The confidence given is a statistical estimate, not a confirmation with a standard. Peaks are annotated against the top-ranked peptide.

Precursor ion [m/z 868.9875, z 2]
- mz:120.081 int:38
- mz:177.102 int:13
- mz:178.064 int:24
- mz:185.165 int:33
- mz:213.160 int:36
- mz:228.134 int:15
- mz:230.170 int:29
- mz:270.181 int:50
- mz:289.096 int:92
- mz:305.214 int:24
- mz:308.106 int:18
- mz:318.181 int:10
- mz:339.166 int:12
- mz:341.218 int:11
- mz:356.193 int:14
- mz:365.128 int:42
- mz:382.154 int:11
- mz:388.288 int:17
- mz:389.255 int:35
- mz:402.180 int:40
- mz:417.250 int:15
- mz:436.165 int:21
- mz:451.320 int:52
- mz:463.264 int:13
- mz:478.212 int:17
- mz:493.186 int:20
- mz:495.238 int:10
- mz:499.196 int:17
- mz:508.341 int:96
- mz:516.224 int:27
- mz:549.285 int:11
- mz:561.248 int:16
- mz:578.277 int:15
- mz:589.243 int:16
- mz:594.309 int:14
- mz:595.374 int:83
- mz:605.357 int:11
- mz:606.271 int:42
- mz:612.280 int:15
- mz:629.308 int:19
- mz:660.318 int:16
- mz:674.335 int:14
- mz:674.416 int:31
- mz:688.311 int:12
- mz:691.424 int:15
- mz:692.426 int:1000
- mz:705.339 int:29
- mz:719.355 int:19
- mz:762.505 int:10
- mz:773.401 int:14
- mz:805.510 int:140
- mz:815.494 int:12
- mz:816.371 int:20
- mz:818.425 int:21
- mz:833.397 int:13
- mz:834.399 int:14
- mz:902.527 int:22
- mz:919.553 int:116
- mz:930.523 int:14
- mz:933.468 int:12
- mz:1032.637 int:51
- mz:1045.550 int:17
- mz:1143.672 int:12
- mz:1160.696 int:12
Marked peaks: 451.320 (y1 +K(+304.21)); 508.341 (y2 +G); 595.374 (y3 +S); 692.426 (y4 +P); 805.510 (y5 +L); 919.553 (y6 +N); 1032.637 (y7 +L); 1160.696 (y8 +Q); 213.160 (b2 +VL); 270.181 (b3 +G); 417.250 (b4 +F); 705.339 (b6 +C(+57.02)Q); 818.425 (b7 +L); 1045.550 (b9 +NL); 674.416 (y4-H2O); 902.527 (y6-NH3); 1143.672 (y8-NH3); 688.311 (b6-NH3); 185.165 (a2); 389.255 (a4); 228.134 (internal-LN); 289.096 (internal-C(+57.02)Q); 308.106 (internal-FC(+57.02)); 318.181 (internal-LGF); 341.218 (internal-LNL); 356.193 (internal-QLN); 365.128 (internal-GFC(+57.02)); 402.180 (internal-C(+57.02)QL); 436.165 (internal-FC(+57.02)Q); 478.212 (internal-LGFC(+57.02)); 493.186 (internal-GFC(+57.02)Q); 516.224 (internal-C(+57.02)QLN); 120.081 (Imm-F); 305.214 (tag ion)
Sequence: VLGFC(+57.02)QLNLPSGK(+304.21)
Confidence: 99%
Other possibilities: none in contention
Elemental formula: C72[13C]7H130N18[15N]2O21S; Theoretical neutral mass: 1735.9616 Da; Precursor mass error: -0.6 ppm; Matched intensity: 82%; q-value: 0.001; Protein: Sodium/potassium-transporting ATPase subunit alpha-2 (Atp1a2, P06686)

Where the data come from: This one is from Rattus norvegicus. Conditions of this sample: material: hippocampus; time: young adult (8 weeks old at start); tmt mix: ethanol gavage and water gavage rats; fraction: 14. Protein cleavage by trypsin. MS/MS acquired on Q Exactive HF.